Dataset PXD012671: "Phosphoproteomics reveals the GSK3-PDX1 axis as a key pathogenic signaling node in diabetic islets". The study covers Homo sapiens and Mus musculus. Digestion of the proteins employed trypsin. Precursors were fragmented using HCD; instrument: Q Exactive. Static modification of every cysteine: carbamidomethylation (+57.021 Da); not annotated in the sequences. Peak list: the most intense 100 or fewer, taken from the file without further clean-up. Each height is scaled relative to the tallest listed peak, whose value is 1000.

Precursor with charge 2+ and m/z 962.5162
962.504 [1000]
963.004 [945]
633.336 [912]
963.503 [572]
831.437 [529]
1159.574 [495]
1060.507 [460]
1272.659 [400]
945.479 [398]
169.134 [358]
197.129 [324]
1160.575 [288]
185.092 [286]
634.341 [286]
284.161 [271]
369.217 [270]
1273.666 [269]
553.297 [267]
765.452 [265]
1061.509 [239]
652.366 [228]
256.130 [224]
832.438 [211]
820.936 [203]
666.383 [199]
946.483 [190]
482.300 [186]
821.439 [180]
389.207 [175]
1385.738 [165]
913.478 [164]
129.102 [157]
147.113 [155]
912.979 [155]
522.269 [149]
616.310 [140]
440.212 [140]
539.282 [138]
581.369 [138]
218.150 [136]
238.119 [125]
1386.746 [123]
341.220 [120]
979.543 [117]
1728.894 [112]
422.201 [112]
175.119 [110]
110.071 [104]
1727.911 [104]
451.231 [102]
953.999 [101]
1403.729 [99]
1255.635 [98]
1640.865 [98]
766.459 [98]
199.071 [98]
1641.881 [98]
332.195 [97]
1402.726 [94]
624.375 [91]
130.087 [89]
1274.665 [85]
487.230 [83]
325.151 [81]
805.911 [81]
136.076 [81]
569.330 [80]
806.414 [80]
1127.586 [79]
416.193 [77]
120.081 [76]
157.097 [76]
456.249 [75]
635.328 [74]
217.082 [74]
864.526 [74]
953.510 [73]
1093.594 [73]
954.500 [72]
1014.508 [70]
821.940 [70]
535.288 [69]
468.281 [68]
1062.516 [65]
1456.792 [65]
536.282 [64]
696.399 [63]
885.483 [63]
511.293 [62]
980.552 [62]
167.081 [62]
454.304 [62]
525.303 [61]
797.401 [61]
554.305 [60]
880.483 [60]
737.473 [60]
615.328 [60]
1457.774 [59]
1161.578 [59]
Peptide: VPSPSALLVDNPTPFGNAK (confident, 99%)
Modified residues: none
Formula: C87H138N22O27
Monoisotopic mass: 1923.0102 Da
Precursor mass error: +4.0 ppm
Explained intensity: 68%
Cleavages seen: 15 of 18
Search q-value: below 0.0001
Neutral mass: 1923.018 Da
Order not shown by the fragments: P4-S5, P12-T13, F15-G16
Fragment matches: {"147.113": "y1", "218.150": "y2", "332.195": "y3", "536.282": "y5", "633.336": "y6", "831.437": "y8", "945.479": "y9", "1060.507": "y10", "1159.574": "y11", "1272.659": "y12", "1385.738": "y13", "1456.792": "y14", "1640.865": "y16", "820.936": "y16++", "1727.911": "y17", "912.979": "y18++", "197.129": "b2", "284.161": "b3", "539.282": "b6", "652.366": "b7", "765.452": "b8", "864.526": "b9", "979.543": "b10", "1093.594": "b11", "129.102": "y1-H2O", "130.087": "y1-NH3", "616.310": "y6-NH3", "1255.635": "y12-NH3", "169.134": "a2", "624.375": "a7", "953.510": "p-H2O++", "953.999": "p-NH3++", "157.097": "internal PS-CO", "167.081": "internal PS-H2O", "185.092": "internal PS", "238.119": "internal PSA-H2O", "256.130": "internal PSA", "369.217": "internal PSAL", "416.193": "internal PFGN", "440.212": "internal PSPSA", "482.300": "internal PSALL", "487.230": "internal PFGNA", "553.297": "internal PSPSAL", "581.369": "internal PSALLV", "120.081": "Imm-F", "554.305": "internal PSPSAL isotope", "634.341": "y6 isotope", "766.459": "b8 isotope", "821.439": "y16++ isotope", "821.940": "y16++ 2nd isotope", "832.438": "y8 isotope", "913.478": "y18++ isotope", "946.483": "y9 isotope", "954.500": "p-NH3++ isotope", "980.552": "b10 isotope", "1061.509": "y10 isotope", "1062.516": "y10 2nd isotope", "1160.575": "y11 isotope", "1161.578": "y11 2nd isotope", "1273.666": "y12 isotope", "1274.665": "y12 2nd isotope", "1386.746": "y13 isotope", "1641.881": "y16 isotope"}